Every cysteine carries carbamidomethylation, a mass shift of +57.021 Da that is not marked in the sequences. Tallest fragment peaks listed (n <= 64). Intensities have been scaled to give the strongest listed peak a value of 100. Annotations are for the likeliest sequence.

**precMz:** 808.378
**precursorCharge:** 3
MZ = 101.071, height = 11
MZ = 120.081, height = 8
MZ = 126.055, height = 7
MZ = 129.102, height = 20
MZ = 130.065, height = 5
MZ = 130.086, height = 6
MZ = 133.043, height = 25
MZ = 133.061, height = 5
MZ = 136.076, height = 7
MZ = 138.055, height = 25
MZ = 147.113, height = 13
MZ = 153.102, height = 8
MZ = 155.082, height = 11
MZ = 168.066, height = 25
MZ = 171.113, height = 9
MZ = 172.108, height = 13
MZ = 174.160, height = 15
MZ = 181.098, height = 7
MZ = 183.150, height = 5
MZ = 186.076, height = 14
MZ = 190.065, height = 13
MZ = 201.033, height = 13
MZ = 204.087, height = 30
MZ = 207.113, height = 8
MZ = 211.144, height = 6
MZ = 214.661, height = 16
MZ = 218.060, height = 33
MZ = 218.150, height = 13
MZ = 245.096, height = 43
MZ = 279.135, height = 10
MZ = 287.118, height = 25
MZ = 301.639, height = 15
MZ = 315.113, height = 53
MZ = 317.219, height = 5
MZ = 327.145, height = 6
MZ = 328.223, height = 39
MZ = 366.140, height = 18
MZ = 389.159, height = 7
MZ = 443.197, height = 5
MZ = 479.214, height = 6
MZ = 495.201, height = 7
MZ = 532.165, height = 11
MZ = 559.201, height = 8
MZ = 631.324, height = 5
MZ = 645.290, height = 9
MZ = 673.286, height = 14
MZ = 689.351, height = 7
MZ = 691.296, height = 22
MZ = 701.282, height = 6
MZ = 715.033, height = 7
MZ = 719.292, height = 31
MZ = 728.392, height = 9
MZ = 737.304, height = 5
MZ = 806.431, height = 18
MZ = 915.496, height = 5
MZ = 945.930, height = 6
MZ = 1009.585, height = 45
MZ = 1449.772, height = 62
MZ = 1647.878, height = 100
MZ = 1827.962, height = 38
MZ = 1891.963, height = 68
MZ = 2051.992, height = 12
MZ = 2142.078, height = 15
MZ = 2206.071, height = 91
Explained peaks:
* 147.113 = y1
* 218.150 = y2
* 317.219 = y3
* 1009.585 = y8
* 1449.772 = y12
* 1647.878 = y14
* 1891.963 = y16
* 2051.992 = y17
* 2206.071 = y19
* 218.060 = b2
* 315.113 = b3
* 532.165 = b5
* 129.102 = y1-H2O
* 130.086 = y1-NH3
* 1827.962 = y16-CH4SO
* 2142.078 = y19-CH4SO
* 190.065 = a2
* 287.118 = a3
* 155.082 = internal-PG
* 171.113 = internal-VA
* 183.150 = internal-PL-CO
* 211.144 = internal-PL
* 245.096 = internal-PM(ox)
* 443.197 = internal-PM(ox)PT
* 559.201 = internal-PGCPM(ox)
* 120.081 = F immonium
* 133.043 = C(cam) immonium
Best match: GCPGCPM(ox)PTPLDDFRFLEVAK (confidence 99%)
Modifications: oxidation on M7; Elemental formula: C106H163N27O32S3; Explained intensity: 62%; Bond coverage: 10 of 20; Taxon: Xenopus laevis

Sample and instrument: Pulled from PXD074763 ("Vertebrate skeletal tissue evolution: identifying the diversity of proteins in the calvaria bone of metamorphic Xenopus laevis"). Sample origin: Xenopus laevis. Experimental condition: material: calvaria bone (frontoparietal); time: stage NF60 (metamorphic tadpole). Cleavage enzyme: trypsin. Acquisition was done on Q Exactive HF-X. Where isotope peaks gave a fragment's charge, it was converted to its singly charged m/z.